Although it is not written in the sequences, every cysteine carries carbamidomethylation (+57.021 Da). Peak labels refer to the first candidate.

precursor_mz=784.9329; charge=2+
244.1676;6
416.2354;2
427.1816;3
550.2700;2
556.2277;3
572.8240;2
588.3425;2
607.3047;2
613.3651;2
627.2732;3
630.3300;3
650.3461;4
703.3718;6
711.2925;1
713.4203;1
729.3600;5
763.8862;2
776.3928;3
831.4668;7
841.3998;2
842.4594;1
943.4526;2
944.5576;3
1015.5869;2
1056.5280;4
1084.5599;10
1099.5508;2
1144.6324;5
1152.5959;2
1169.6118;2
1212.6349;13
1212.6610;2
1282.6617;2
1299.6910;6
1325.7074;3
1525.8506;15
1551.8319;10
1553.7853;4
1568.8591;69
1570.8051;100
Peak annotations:
244.1676 y2
713.4203 y6
842.4594 y7
1084.5599 y9
1212.6610 y10
1299.6910 y11
650.3461 y11²⁺
613.3651 b5
1099.5508 b9
550.2700 b9²⁺
1212.6349 b10
1325.7074 b11
1282.6617 y11-NH3
703.3718 b12-NH3²⁺
1568.8591 precursor
Candidate: [Carbamyl]-LLSKQNEENLLPK 85%; other 15%
Modifications: carbamylation on the N-terminus | Monoisotopic mass: 1567.8570 Da | Error: -3.6 ppm | Intensity explained: 41% | Bond coverage: 9 of 12 | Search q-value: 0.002 | Source protein: Uronate isomerase (uxaC, Q8XAI7) | Position in protein: 333-345 | Protein's organism: Escherichia coli | Observed mass: 1567.851 Da | Order taken from the database: L1-L2, E8-N9, P12-K13

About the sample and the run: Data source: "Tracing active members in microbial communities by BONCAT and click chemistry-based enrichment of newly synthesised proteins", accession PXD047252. The study's record names Saccharomyces cerevisiae and Escherichia coli str. K-12 substr. W3110. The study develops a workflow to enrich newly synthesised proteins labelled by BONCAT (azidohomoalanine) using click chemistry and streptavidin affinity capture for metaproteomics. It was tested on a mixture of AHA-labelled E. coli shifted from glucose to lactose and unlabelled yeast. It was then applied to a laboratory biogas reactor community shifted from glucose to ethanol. The sample: extract: newly synthesised protein eluate (amino acid-blocked streptavidin beads). Proteins were subjected to digestion with trypsin. Spectra from Bruker Daltonics timsTOF series.